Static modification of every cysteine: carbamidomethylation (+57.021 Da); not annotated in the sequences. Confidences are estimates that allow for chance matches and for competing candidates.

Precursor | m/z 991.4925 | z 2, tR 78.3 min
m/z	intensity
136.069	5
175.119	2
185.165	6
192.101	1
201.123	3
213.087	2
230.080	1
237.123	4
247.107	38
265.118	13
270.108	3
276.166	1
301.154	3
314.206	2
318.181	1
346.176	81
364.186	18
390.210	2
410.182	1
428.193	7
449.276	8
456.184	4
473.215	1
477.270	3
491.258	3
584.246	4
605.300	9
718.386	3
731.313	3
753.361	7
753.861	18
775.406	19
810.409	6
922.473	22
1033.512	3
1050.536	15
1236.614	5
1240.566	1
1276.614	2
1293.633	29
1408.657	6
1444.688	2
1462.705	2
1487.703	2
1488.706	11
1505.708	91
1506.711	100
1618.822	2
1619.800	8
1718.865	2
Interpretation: YTVIPDGWQFGLNTNTR
P(correct): 99%
Modified residues: none
Molecular formula: C90H132N24O27
Calculated monoisotopic mass: 1980.9694 Da
Error: +0.5 ppm
Matched intensity: 87%
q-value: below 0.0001
Termini: one end was not made by the enzyme
Interpreted peaks:
175.119  y_1
201.123  int. TV
213.087  int. PD
237.123  a_2
247.107  b_2-H2O
265.118  b_2
270.108  int. PDG
276.166  y_2
314.206  int. TVI
318.181  int. FGL
346.176  b_3-H2O
364.186  b_3
390.210  y_3
449.276  a_4
456.184  int. PDGW
477.270  b_4
491.258  y_4
584.246  int. PDGWQ
605.300  y_5
718.386  y_6
731.313  int. PDGWQF
753.361  y_13^2+
775.406  y_7
922.473  y_8
1033.512  y_9-NH3
1050.536  y_9
1236.614  y_10
1276.614  y_11-NH3
1293.633  y_11
1408.657  y_12
1487.703  y_13-H2O
1505.708  y_13
1506.711  y_13 M+1

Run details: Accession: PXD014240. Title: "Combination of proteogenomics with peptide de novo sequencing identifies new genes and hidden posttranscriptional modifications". Sample organism: Sordaria macrospora. Conditions of this sample: strain: R19027 (wild type); genotype: wild type; genome: PRJNA391581; material: mycelium; time: 7 days; medium: BMM liquid medium; method: trypsin digestion, pH 8. Proteolytic enzyme: trypsin.